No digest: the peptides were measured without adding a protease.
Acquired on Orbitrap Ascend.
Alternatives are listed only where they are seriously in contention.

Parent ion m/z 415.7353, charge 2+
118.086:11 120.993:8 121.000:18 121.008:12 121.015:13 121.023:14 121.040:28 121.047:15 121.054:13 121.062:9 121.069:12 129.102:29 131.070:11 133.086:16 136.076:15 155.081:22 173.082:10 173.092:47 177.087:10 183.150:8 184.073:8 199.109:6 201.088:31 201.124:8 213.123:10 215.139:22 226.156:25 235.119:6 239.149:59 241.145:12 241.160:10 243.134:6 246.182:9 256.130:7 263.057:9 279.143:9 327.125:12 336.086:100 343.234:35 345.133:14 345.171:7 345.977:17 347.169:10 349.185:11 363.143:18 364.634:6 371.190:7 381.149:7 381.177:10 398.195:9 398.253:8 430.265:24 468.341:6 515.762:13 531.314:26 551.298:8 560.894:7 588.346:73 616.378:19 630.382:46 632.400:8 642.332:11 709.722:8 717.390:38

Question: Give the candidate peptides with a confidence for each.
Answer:
1. AEVTSPKV (confident, 99%)

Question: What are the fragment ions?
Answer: {"118.086": "y1", "246.182": "y2", "343.234": "y3", "430.265": "y4", "531.314": "y5", "630.382": "y6", "201.088": "b2", "173.092": "a2"}

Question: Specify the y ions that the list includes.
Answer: y1, y2, y3, y4, y5 and y6.

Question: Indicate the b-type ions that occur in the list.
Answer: b2.

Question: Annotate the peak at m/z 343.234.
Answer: The peak at m/z 343.234 comes from y3, that is, the last 3 residues (PKV), charge 1+.

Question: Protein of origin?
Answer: Villin-1 (VIL1, P09327), residues 743 to 750.